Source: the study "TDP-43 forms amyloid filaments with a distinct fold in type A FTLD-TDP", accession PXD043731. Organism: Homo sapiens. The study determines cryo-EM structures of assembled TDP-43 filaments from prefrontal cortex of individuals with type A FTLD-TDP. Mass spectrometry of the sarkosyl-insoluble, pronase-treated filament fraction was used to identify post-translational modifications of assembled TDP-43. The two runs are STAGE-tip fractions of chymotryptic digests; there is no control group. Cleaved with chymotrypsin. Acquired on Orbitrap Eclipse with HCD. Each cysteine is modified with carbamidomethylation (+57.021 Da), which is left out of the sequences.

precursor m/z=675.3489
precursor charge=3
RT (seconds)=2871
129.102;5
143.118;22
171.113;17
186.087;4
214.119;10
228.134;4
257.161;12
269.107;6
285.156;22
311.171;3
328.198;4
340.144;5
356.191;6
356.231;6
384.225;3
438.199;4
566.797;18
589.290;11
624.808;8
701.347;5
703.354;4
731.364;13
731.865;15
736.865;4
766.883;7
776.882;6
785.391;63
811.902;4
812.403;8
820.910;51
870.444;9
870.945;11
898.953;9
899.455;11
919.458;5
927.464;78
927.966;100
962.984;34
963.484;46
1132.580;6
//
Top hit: VAGGVAPAGPDGRARPSDQVF
Match confidence: very high
Chemical formula: C87H138N28O28
Explained intensity: 87%
Bonds covered: 10 of 20
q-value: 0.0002
From protein: Kelch repeat and BTB domain-containing protein 11 (KBTBD11, O94819)
Position in protein: 363-383
Organism: Homo sapiens
Explained peaks: a2 143.118; b2 171.113; int. AGG 186.087; int. GGV 214.119; b3 228.134; a4 257.161; b4 285.156; a5 356.231; b5 384.225; int. PAGPD 438.199; y10^2 566.797; y13^2 701.347; y14^2 736.865; y15-NH3^2 776.882; y15^2 785.391; y16-H2O^2 811.902; y16-NH3^2 812.403; y16^2 820.910; y17^2 870.444; y17^2 M+1 870.945; y18^2 898.953; y18^2 M+1 899.455; y8 919.458; y19^2 927.464; y19^2 M+1 927.966; y20^2 962.984; y20^2 M+1 963.484; y10 1132.580